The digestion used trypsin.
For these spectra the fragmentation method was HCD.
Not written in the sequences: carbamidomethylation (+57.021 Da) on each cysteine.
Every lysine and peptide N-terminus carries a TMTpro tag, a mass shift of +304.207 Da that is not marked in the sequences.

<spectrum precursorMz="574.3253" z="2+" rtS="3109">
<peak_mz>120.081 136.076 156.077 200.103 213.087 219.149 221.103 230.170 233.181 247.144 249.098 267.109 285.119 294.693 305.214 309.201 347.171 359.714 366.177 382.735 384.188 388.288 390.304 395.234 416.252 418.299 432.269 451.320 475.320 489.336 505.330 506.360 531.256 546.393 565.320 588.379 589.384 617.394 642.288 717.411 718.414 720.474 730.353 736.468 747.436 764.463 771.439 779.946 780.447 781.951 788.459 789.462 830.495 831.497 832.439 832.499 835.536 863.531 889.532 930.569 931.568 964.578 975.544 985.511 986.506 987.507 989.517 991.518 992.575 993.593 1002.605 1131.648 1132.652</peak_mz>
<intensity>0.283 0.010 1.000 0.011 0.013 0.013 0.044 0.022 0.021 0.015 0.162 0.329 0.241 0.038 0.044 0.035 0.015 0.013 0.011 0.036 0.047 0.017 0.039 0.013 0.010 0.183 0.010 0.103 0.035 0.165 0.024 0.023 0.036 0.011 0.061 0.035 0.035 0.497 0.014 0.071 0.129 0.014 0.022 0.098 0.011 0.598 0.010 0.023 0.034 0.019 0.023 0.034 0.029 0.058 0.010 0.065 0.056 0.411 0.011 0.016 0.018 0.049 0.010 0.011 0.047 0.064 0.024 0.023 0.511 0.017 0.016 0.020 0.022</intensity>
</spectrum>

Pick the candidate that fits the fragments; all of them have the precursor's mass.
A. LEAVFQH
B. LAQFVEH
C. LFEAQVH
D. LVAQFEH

Option B.

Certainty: 0.99
Annotation: {"120.081": "F immonium", "156.077": "y(1)+", "200.103": "internal AQ", "219.149": "internal FV-CO", "247.144": "internal FV", "267.109": "y(2)-H2O+", "285.119": "y(2)+", "305.214": "whole tag", "347.171": "internal AQF", "366.177": "y(3)-H2O+", "384.188": "y(3)+", "390.304": "a(1)+", "418.299": "b(1)+", "489.336": "b(2)+", "531.256": "y(4)+", "565.320": "parent-H2O++", "617.394": "b(3)+", "642.288": "y(5)-NH3+", "730.353": "y(6)+", "736.468": "a(4)+", "747.436": "b(4)-NH3+", "764.463": "b(4)+", "835.536": "a(5)+", "863.531": "b(5)+", "964.578": "a(6)+", "975.544": "b(6)-NH3+", "992.575": "b(6)+"}